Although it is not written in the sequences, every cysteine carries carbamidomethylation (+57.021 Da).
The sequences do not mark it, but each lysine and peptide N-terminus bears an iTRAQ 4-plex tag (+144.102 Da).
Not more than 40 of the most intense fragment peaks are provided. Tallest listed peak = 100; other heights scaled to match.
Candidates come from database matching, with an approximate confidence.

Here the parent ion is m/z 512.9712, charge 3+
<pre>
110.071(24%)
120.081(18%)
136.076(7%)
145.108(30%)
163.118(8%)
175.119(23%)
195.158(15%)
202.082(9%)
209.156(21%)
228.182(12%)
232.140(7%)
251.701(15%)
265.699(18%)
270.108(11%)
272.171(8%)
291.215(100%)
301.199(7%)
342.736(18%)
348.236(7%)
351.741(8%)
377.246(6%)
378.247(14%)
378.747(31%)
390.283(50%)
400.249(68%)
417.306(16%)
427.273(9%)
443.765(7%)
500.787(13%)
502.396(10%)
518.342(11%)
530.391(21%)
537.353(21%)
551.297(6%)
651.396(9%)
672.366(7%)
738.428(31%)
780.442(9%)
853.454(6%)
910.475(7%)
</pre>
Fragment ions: 120.081 F immonium, 145.108 whole tag, 202.082 int SN, 209.156 b1^2+, 265.699 b2^2+, 270.108 int PGN[Deamidated], 291.215 y1, 342.736 b4^2+, 390.283 y2, 400.249 b5^2+, 417.306 b1, 443.765 b6^2+, 500.787 b7^2+, 502.396 a2, 530.391 b2, 537.353 y3, 651.396 y4, 738.428 y5, 853.454 y6, 910.475 y7
Putative peptide: KIPGN[Deamidated]SNFVK - probable, 90%
Mods: deamidation on N5; Chemical formula: C62[13C]9H117N16[15N]3O18; Calculated monoisotopic mass: 1535.9037 Da; Source protein: Glycerol kinase 2 (Gk2, Q9WU65); Precursor neutral mass: 1535.892 Da

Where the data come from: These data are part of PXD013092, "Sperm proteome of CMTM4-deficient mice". The sample derives from Mus musculus. The sample: material: sperm; itraq mix: Cmtm4 knockout and wild type. Protein digestion was performed with trypsin. Acquisition instrument: Q Exactive.